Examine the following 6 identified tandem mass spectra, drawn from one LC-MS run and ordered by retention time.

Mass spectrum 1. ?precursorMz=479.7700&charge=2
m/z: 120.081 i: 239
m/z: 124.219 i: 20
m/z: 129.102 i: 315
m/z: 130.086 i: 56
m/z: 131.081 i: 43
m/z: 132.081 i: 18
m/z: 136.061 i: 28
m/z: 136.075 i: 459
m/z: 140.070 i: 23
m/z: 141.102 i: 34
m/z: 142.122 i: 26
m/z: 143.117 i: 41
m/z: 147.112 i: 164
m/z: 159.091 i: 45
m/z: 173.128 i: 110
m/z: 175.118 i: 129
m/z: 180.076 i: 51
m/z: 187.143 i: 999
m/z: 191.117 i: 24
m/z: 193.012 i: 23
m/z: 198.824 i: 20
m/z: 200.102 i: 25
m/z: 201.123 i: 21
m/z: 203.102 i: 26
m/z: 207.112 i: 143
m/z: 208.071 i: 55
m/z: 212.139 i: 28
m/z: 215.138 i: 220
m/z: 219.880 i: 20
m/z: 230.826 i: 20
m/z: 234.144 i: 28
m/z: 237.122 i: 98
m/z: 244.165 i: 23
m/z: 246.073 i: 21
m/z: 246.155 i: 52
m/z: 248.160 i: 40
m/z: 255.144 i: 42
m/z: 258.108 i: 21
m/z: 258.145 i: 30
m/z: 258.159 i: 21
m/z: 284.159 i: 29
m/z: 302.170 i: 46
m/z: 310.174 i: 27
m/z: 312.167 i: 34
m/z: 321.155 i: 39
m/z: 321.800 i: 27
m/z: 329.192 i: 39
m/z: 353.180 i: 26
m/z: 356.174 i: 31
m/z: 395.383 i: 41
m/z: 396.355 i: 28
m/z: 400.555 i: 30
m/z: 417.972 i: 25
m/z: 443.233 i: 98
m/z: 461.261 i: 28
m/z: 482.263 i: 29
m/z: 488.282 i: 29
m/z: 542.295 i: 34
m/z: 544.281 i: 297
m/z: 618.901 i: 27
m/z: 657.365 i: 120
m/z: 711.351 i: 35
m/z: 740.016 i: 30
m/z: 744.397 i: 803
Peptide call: TLSLTNGPR
Estimated confidence: 99%
Alternatives: n/a
Identified fragments: 175.118 (y1+), 329.192 (y3+), 443.233 (y4+), 544.281 (y5+), 657.365 (y6+), 744.397 (y7+), 215.138 (b2+), 302.170 (b3+), 255.144 (y2-NH3+), 312.167 (y3-NH3+), 284.159 (b3-H2O+), 187.143 (a2+), 173.128 (internal LS-CO), 201.123 (internal LS)

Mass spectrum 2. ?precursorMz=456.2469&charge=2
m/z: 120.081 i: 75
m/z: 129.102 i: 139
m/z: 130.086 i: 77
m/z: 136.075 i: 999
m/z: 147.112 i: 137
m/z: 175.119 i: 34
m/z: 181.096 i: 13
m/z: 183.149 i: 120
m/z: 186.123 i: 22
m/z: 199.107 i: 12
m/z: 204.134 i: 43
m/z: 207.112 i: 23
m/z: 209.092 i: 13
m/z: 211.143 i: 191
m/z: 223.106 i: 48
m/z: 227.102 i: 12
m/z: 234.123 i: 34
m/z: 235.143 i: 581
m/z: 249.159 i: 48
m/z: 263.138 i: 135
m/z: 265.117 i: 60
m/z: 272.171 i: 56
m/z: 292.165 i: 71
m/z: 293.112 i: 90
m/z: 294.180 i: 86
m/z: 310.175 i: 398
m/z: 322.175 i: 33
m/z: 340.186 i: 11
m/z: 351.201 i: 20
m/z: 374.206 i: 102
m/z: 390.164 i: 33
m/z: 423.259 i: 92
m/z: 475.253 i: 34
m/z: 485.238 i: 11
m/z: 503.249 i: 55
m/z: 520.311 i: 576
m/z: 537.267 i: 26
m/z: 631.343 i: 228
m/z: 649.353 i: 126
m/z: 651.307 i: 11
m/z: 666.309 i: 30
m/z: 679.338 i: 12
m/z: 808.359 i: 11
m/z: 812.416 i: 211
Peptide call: VYEPLYK
Estimated confidence: 99%
Alternatives: n/a
Identified fragments: 147.112 (y1+), 310.175 (y2+), 423.259 (y3+), 520.311 (y4+), 649.353 (y5+), 812.416 (y6+), 263.138 (b2+), 129.102 (y1-H2O+), 130.086 (y1-NH3+), 292.165 (y2-H2O+), 631.343 (y5-H2O+), 235.143 (a2+), 183.149 (internal PL-CO), 199.107 (internal EP-CO), 209.092 (internal EP-H2O), 211.143 (internal PL), 227.102 (internal EP), 265.117 (internal YE-CO), 293.112 (internal YE), 322.175 (internal EPL-H2O), 340.186 (internal EPL), 374.206 (internal PLY), 390.164 (internal YEP), 503.249 (internal YEPL), 136.075 (Y immonium)

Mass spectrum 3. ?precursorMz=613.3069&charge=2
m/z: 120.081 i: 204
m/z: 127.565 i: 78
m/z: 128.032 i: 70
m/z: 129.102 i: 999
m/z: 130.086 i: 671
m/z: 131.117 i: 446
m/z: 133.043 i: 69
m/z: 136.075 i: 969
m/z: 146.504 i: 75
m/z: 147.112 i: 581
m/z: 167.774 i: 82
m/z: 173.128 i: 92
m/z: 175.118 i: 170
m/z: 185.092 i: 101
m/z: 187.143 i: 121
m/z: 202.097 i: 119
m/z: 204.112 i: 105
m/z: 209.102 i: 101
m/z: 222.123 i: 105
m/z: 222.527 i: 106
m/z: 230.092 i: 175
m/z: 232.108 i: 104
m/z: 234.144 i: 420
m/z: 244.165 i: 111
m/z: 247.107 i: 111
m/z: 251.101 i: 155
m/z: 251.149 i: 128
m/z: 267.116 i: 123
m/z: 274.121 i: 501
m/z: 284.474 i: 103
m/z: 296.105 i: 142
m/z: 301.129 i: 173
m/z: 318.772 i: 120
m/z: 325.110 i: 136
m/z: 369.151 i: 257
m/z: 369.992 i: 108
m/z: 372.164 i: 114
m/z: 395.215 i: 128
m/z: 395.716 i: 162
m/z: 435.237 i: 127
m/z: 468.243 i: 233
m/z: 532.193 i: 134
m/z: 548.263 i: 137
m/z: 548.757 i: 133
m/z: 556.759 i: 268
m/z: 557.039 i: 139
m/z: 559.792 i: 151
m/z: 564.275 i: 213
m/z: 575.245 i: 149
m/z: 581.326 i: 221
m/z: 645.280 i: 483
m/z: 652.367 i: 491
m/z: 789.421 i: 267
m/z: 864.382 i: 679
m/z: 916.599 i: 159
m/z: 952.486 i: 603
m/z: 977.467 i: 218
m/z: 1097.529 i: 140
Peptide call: IC[+57.0215]YHAISFSK
Estimated confidence: 99%
Alternatives: n/a
Identified fragments: 147.112 (y1+), 234.144 (y2+), 468.243 (y4+), 581.326 (y5+), 652.367 (y6+), 789.421 (y7+), 395.215 (y7++), 952.486 (y8+), 556.759 (y9++), 274.121 (b2+), 645.280 (b5+), 129.102 (y1-H2O+), 130.086 (y1-NH3+), 209.102 (internal HA), 301.129 (internal YH), 372.164 (internal YHA), 532.193 (internal C[+57.0215]YHA), 120.081 (F immonium), 133.043 (C(cam) immonium), 136.075 (Y immonium)

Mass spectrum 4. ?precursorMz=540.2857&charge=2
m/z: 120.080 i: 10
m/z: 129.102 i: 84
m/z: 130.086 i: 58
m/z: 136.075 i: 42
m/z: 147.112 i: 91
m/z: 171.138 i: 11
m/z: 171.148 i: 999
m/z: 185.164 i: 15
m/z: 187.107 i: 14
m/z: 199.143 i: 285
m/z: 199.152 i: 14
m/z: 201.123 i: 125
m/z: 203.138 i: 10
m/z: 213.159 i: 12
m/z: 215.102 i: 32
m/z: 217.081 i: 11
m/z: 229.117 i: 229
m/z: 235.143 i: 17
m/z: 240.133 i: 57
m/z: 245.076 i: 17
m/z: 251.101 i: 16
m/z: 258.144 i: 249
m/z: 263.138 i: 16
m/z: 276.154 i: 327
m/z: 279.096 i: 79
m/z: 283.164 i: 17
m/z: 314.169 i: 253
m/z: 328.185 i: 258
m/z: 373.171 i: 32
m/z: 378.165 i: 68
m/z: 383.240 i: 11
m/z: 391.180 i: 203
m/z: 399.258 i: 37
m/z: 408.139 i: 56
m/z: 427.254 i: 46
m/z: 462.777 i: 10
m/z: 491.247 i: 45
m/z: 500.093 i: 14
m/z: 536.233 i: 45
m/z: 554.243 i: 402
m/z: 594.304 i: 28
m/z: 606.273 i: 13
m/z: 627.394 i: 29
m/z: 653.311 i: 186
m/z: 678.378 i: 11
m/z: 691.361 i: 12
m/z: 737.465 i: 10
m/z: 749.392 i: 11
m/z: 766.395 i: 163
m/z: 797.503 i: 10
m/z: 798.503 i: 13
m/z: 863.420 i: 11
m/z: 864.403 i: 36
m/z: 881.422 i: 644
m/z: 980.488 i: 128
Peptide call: VVDLVYDEK
Estimated confidence: 99%
Alternatives: n/a
Identified fragments: 147.112 (y1+), 276.154 (y2+), 391.180 (y3+), 554.243 (y4+), 653.311 (y5+), 766.395 (y6+), 881.422 (y7+), 980.488 (y8+), 199.143 (b2+), 314.169 (b3+), 427.254 (b4+), 129.102 (y1-H2O+), 130.086 (y1-NH3+), 258.144 (y2-H2O+), 373.171 (y3-H2O+), 536.233 (y4-H2O+), 864.403 (y7-NH3+), 171.148 (a2+), 399.258 (a4+), 185.164 (internal LV-CO), 187.107 (internal VD-CO), 201.123 (internal DL-CO), 213.159 (internal LV), 215.102 (internal VD), 217.081 (internal DE-CO), 229.117 (internal DL), 235.143 (internal VY-CO), 245.076 (internal DE), 251.101 (internal YD-CO), 263.138 (internal VY), 279.096 (internal YD), 328.185 (internal VDL), 378.165 (internal VYD), 408.139 (internal YDE), 491.247 (internal DLVY), 136.075 (Y immonium)

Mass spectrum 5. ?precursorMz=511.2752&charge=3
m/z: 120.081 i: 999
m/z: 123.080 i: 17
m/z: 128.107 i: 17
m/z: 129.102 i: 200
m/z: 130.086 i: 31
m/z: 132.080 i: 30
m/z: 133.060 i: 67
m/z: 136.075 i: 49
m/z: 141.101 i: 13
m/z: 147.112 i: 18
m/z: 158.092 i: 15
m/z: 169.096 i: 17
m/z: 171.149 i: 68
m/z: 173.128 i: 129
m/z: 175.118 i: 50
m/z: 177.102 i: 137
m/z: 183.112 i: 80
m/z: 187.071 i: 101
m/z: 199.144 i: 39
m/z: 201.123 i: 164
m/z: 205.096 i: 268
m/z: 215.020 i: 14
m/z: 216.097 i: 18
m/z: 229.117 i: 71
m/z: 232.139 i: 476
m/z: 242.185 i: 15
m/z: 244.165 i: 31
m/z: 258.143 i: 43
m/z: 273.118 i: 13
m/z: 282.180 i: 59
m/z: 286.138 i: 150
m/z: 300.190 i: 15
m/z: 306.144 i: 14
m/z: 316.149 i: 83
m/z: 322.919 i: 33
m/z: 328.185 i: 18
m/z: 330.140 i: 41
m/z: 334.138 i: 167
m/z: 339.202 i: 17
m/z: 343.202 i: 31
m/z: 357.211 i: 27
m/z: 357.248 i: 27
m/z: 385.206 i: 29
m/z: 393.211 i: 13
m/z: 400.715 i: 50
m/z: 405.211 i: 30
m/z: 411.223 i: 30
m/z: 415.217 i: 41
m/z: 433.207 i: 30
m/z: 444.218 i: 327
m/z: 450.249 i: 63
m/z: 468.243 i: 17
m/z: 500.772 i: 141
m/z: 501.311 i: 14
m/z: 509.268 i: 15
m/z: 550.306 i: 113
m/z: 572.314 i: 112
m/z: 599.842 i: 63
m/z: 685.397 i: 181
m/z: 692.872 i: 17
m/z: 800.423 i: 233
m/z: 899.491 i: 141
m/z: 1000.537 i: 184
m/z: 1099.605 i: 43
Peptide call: FGEVVTVDLKPDGR
Estimated confidence: 99%
Alternatives: n/a
Identified fragments: 175.118 (y1+), 232.139 (y2+), 444.218 (y4+), 572.314 (y5+), 685.397 (y6+), 343.202 (y6++), 800.423 (y7+), 400.715 (y7++), 899.491 (y8+), 450.249 (y8++), 1000.537 (y9+), 500.772 (y9++), 1099.605 (y10+), 550.306 (y10++), 599.842 (y11++), 692.872 (y13++), 205.096 (b2+), 334.138 (b3+), 433.207 (b4+), 158.092 (y1-NH3+), 330.140 (y3-NH3+), 177.102 (a2+), 306.144 (a3+), 405.211 (a4+), 171.149 (internal VV-CO), 173.128 (internal VT-CO), 183.112 (internal VT-H2O), 187.071 (internal GE), 199.144 (internal VV), 201.123 (internal VT), 229.117 (internal EV), 242.185 (internal LK), 282.180 (internal VVT-H2O), 286.138 (internal GEV), 300.190 (internal VVT), 316.149 (internal TVD), 328.185 (internal EVV), 357.211 (internal DLK), 385.206 (internal GEVV), 415.217 (internal VTVD), 120.081 (F immonium)

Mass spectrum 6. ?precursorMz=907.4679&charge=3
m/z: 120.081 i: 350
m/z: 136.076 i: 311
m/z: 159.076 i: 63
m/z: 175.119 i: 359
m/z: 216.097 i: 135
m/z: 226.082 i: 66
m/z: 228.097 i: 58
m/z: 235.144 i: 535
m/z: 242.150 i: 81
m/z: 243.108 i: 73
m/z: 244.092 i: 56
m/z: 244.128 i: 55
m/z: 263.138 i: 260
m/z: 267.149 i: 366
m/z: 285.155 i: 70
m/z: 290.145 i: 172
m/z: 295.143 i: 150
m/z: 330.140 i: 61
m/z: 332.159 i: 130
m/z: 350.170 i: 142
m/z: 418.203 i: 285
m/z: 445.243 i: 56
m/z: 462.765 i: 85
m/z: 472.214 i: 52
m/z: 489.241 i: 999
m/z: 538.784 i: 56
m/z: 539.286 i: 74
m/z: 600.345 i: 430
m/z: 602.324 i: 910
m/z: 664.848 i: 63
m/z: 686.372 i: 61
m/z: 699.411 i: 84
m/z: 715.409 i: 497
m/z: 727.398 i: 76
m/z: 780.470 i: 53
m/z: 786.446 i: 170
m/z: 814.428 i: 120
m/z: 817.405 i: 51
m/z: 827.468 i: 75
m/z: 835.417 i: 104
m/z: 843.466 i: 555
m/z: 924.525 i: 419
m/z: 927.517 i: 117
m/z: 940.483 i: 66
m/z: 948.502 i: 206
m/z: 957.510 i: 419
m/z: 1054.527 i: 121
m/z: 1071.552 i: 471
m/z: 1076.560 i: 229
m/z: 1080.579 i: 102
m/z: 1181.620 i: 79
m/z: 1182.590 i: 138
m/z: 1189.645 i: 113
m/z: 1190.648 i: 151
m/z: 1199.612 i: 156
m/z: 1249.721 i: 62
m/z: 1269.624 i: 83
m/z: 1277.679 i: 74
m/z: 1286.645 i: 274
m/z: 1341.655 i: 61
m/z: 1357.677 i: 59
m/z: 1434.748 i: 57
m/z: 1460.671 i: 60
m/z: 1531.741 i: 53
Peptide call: VYSIDKELQLSSASQNNGAIIAQDR
Estimated confidence: 99%
Alternatives: n/a
Identified fragments: 175.119 (y1+), 290.145 (y2+), 418.203 (y3+), 489.241 (y4+), 602.324 (y5+), 715.409 (y6+), 786.446 (y7+), 843.466 (y8+), 957.510 (y9+), 1071.552 (y10+), 1199.612 (y11+), 1286.645 (y12+), 1357.677 (y13+), 1531.741 (y15+), 263.138 (b2+), 350.170 (b3+), 835.417 (b7+), 948.502 (b8+), 1076.560 (b9+), 538.784 (b9++), 1189.645 (b10+), 1434.748 (b13+), 472.214 (y4-NH3+), 940.483 (y9-NH3+), 1054.527 (y10-NH3+), 1182.590 (y11-NH3+), 1269.624 (y12-NH3+), 332.159 (b3-H2O+), 445.243 (b4-H2O+), 817.405 (b7-H2O+), 235.144 (a2+), 159.076 (internal SA), 216.097 (internal SQ), 242.150 (internal LQ), 243.108 (internal QN), 244.092 (internal QD), 244.128 (internal DK), 330.140 (internal SQN), 136.076 (Y immonium), 539.286 (b9++ isotope), 1190.648 (b10+ isotope)

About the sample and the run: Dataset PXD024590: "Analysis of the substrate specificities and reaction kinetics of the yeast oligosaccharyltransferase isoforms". Species of origin: Saccharomyces cerevisiae. Sample conditions: strain: BY4742 derivative; material: purified oligosaccharyltransferase complex; genotype: OST3 complex only (ost6 deletion, OST3 overexpression, OST4-1D4 tag); extract: tryptic peptides, EndoH deglycosylated. The proteins underwent trypsin digestion. MS2 spectra: HCD, acquired on Q Exactive.